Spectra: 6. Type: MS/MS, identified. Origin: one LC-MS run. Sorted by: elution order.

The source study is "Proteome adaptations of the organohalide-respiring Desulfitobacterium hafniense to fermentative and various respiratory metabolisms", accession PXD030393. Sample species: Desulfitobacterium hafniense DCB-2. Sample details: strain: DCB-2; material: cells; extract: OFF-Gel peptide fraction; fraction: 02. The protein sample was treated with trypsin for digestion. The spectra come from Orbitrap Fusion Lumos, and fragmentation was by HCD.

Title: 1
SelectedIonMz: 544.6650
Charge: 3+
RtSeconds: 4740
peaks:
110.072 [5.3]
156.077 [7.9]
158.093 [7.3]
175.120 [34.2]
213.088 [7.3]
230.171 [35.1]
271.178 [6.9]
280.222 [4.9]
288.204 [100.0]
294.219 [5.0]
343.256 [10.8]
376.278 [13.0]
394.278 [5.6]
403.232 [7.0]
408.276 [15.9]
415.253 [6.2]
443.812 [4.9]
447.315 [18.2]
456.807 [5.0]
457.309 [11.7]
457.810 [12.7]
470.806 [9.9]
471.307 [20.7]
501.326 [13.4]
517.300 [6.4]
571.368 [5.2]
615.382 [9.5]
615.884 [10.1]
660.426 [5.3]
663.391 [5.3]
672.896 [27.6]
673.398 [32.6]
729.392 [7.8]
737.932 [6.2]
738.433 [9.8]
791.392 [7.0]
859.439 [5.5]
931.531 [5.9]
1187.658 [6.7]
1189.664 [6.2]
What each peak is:
y1 +R	175.120
y2 +I	288.204
y3 +D	403.232
b1^2 +[TMT6plex]-K[TMT6plex]	294.219
b3^2 +VE	408.276
b4^2 +V	457.810
b5^2 +S	501.326
b7^2 +ID	615.382
b8^2 +D	672.896
y1-17	158.093
y2-17	271.178
tag ion	230.171
b7^2+i	615.884
b8^2+i	673.398
Call: [TMT6plex]-K[TMT6plex]VEVSIDDIR
Confidence in the match: firm, 99%
Runners-up: nothing close
Monoisotopic mass: 1630.9660 Da
Backbone bonds with an ion: 7 of 9

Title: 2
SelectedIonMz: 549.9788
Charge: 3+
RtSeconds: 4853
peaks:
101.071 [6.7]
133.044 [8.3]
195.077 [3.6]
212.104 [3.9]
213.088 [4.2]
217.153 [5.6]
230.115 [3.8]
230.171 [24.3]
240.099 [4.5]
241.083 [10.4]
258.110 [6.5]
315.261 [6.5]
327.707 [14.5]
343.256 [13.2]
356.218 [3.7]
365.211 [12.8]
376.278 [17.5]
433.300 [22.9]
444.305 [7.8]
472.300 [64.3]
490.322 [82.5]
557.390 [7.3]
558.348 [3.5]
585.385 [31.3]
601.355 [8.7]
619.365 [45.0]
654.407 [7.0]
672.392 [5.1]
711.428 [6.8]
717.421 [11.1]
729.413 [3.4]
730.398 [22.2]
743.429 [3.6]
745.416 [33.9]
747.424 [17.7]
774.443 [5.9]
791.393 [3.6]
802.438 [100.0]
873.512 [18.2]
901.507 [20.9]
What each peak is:
y1 +K[TMT6plex]	376.278
y2 +G	433.300
y2^2	217.153
y3 +G	490.322
y4 +E	619.365
y5 +Q	747.424
b1 +[TMT6plex]-I	343.256
b2 +E	472.300
b3 +I	585.385
b4 +C[Carbamidomethyl]	745.416
b5 +G	802.438
b6 +V	901.507
y4-18	601.355
y5-18	729.413
y5-17	730.398
y5-18^2	365.211
a1	315.261
a2	444.305
a3	557.390
a4	717.421
a5	774.443
a6	873.512
int(QE-28)	230.115
int(QE-18)	240.099
int(QE)	258.110
Q immonium	101.071
C(cam) immonium	133.044
tag ion	230.171
Call: [TMT6plex]-IEIC[Carbamidomethyl]GVQEGGK[TMT6plex]
Confidence in the match: firm, 99%
Runners-up: nothing close
Monoisotopic mass: 1646.9067 Da
Backbone bonds with an ion: 10 of 10

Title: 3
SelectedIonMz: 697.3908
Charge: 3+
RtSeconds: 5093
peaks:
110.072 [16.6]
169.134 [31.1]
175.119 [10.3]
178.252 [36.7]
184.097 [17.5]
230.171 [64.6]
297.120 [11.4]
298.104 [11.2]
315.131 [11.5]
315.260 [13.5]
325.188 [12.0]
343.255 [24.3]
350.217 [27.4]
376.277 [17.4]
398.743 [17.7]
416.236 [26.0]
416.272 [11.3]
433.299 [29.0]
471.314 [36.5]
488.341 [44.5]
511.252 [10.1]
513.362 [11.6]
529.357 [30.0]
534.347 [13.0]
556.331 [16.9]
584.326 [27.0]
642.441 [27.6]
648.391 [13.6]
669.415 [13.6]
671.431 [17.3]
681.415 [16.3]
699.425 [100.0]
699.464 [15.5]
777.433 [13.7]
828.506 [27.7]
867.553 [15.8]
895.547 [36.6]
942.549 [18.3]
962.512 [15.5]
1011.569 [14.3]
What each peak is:
y1 +K[TMT6plex]	376.277
y2 +G	433.299
y3 +T	534.347
y4 +N	648.391
y5 +E	777.433
y7 +GQ	962.512
b2 +[TMT6plex]-VS	416.272
b3 +L	529.357
b4 +L	642.441
b5 +G	699.464
b6 +E	828.506
b7 +N	942.549
b8-18	1011.569
int(GQE-18)	297.120
int(GQE)	315.131
tag ion	230.171
Call: [TMT6plex]-VSLLGENSVGQENTGK[TMT6plex]
Confidence in the match: firm, 99%
Runners-up: nothing close
Monoisotopic mass: 2089.1421 Da
Backbone bonds with an ion: 12 of 15

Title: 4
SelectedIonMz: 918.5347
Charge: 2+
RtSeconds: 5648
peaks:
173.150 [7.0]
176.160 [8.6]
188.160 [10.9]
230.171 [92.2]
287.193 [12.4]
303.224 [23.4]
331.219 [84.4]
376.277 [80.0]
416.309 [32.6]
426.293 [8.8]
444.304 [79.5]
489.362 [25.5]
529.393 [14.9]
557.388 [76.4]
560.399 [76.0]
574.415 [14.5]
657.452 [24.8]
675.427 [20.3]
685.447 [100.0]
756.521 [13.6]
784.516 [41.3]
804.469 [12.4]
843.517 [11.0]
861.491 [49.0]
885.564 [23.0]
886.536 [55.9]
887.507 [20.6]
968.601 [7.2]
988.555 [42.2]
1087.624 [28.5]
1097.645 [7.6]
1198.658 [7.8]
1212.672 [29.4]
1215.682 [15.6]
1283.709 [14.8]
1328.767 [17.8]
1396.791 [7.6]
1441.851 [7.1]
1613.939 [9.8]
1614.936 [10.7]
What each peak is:
y1 +K[TMT6plex]	376.277
y2 +I	489.362
y3 +A	560.399
y4 +D	675.427
y5 +E	804.469
b1 +[TMT6plex]-T	331.219
b2 +I	444.304
b3 +L	557.388
b4 +Q	685.447
b5 +V	784.516
b6 +T	885.564
y6-64	887.507
y7-64	988.555
y8-64	1087.624
y9-64	1215.682
y10-64	1328.767
y11-64	1441.851
b2-18	426.293
b7-64	968.601
b8-64	1097.645
b9-64	1212.672
b10-64	1283.709
b11-64	1396.791
a1	303.224
a2	416.309
a3	529.393
a4	657.452
a5	756.521
precursor-64^2	886.536
tag ion	230.171
Call: [TMT6plex]-TILQVTM[Oxidation]EDAIK[TMT6plex]
Confidence in the match: firm, 99%
Runners-up: nothing close
Monoisotopic mass: 1835.0480 Da
Backbone bonds with an ion: 11 of 11

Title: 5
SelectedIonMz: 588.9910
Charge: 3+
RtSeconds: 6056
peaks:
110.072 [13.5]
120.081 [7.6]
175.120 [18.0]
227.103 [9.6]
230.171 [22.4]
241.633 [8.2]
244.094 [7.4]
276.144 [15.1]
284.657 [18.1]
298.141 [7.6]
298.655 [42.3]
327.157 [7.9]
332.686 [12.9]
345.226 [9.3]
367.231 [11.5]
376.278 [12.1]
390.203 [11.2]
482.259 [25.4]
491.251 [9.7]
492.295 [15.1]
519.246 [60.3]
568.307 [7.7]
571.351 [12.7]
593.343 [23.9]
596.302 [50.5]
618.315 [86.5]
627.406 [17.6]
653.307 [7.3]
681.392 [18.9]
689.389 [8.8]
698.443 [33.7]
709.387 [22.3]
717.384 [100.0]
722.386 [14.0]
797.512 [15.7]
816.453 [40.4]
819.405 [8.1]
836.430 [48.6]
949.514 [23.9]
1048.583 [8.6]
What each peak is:
y1 +R	175.120
y3 +GI	345.226
y4 +F	492.295
y5 +T	593.343
y6 +E	722.386
y7 +N	836.430
y8 +I	949.514
y9 +V	1048.583
b1 +[TMT6plex]-C[Carbamidomethyl]	390.203
b2 +E	519.246
b3 +V	618.315
b4 +V	717.384
b5 +V	816.453
y7-17	819.405
a2	491.251
a4	689.389
int(NE)	244.094
F immonium	120.081
tag ion	230.171
Call: [TMT6plex]-C[Carbamidomethyl]EVVVINETFGIR
Confidence in the match: firm, 99%
Runners-up: nothing close
Monoisotopic mass: 1763.9443 Da
Backbone bonds with an ion: 11 of 12

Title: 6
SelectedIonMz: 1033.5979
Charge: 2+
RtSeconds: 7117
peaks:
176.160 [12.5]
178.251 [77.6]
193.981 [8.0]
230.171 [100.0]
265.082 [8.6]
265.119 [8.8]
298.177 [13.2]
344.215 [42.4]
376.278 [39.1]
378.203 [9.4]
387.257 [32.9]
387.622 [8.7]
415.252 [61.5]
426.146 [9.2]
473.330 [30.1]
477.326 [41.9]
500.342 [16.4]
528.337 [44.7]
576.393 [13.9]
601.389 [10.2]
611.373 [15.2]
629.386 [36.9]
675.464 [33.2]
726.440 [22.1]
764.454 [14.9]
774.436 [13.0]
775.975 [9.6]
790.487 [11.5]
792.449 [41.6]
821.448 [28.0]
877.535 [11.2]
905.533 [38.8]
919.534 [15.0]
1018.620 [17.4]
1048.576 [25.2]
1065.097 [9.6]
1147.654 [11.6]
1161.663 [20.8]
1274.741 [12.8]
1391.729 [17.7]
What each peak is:
y1 +K[TMT6plex]	376.278
y2 +T	477.326
y3 +V	576.393
y4 +V	675.464
y5 +D	790.487
y6 +E	919.534
y7 +E	1048.576
y8 +L	1161.663
y9 +L	1274.741
b1 +[TMT6plex]-N	344.215
b2 +A	415.252
b3 +L	528.337
b4 +T	629.386
b5 +Y	792.449
b6 +L	905.533
b7 +L	1018.620
b8 +E	1147.654
b10 +ED	1391.729
b4-18	611.373
b5-18	774.436
a2	387.257
a3	500.342
a4	601.389
a5	764.454
a6	877.535
int(TY)	265.119
int(LTY)	378.203
tag ion	230.171
Call: [TMT6plex]-NALTYLLEEDVVTK[TMT6plex]
Confidence in the match: firm, 99%
Runners-up: nothing close
Monoisotopic mass: 2065.1713 Da
Backbone bonds with an ion: 13 of 13